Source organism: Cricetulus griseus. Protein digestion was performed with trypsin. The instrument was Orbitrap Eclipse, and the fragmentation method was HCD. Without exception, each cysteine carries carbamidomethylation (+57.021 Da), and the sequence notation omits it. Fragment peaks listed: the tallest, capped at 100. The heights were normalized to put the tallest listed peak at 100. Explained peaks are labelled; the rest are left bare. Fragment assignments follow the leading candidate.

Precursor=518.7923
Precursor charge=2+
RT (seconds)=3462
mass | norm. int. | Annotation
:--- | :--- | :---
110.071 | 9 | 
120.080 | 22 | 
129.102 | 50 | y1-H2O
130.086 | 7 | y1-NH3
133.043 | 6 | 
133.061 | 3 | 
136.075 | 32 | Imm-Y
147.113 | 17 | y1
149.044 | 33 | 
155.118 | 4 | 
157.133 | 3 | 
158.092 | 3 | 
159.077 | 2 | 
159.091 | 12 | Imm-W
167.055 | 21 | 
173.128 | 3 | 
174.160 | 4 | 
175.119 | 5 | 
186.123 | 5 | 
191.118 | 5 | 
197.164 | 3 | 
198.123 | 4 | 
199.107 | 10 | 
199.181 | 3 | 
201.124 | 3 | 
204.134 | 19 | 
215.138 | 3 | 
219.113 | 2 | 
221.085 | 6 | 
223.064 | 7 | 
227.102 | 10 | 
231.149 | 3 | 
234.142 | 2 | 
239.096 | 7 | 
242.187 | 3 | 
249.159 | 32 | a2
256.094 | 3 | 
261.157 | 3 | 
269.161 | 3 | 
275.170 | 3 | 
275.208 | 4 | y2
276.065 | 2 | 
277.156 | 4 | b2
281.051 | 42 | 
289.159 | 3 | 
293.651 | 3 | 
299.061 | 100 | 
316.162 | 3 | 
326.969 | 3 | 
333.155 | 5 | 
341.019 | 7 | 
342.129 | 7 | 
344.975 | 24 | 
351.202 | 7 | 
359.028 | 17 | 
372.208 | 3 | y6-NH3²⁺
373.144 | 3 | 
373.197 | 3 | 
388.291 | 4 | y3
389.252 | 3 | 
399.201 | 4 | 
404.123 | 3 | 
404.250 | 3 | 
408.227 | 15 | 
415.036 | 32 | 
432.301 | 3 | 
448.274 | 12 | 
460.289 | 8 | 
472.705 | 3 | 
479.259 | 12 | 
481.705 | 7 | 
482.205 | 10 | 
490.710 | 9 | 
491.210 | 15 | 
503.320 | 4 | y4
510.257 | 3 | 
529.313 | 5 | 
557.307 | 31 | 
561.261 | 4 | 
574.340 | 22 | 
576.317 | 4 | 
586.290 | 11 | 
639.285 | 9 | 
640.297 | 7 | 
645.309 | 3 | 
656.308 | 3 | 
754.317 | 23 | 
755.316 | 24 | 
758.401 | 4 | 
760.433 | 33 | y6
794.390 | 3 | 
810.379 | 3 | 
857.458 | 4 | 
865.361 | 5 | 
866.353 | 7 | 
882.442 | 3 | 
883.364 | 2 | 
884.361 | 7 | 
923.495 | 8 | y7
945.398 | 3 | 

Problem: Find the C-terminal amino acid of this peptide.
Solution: K = lysine.

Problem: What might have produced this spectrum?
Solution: LYWADLKK
Reliability: confident, 98%